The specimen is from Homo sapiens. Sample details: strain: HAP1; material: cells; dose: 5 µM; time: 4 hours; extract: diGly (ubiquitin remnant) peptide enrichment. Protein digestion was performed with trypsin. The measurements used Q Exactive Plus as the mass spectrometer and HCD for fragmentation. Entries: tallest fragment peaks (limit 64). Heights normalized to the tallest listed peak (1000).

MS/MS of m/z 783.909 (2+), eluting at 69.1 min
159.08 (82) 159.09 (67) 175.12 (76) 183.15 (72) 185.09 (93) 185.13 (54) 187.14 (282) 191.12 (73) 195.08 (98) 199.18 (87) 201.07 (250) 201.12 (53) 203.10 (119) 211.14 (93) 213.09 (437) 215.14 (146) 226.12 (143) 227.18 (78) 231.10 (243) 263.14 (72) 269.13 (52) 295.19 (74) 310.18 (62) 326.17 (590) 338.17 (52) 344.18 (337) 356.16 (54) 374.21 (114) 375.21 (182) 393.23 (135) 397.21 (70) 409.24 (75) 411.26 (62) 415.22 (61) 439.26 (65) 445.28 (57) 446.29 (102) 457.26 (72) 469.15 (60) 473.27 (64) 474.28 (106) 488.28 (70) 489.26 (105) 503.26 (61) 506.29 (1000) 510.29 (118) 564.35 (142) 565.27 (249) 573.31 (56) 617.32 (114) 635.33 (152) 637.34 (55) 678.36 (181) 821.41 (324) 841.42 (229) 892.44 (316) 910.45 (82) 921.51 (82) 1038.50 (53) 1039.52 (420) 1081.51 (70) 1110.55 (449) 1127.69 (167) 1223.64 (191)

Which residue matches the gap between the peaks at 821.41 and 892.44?
A difference of 71.03 is observed; it matches alanine (A), residue mass 71.04.

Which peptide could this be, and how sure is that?
ETIIAFAWEPNGSK[Label:2H(4)] [almost certain]

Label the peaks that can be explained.
159.09: W immonium, 185.13: internal IA, 187.14: internal TI-CO, 199.18: internal II-CO, 203.10: a2, 213.09: b2-H2O, 215.14: internal TI, 227.18: internal II, 231.10: b2, 269.13: internal PNG, 295.19: y3, 326.17: b3-H2O, 344.18: b3, 356.16: internal PNGS, 439.26: b4-H2O, 445.28: internal IIAF, 457.26: b4, 488.28: y5-H2O, 489.26: y5-NH3, 506.29: y5, 510.29: b5-H2O, 617.32: y6-H2O, 635.33: y6, 821.41: y7, 892.44: y8, 1039.52: y9, 1110.55: y10, 1223.64: y11

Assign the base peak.
Assignment for m/z 506.29: y5, i.e. the last 5 residues (PNGSK), charge 1+.

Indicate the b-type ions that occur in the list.
b2, b3 and b4.

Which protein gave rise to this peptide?
Eukaryotic translation initiation factor 3 subunit B (EIF3B, P55884), residues 563 to 576.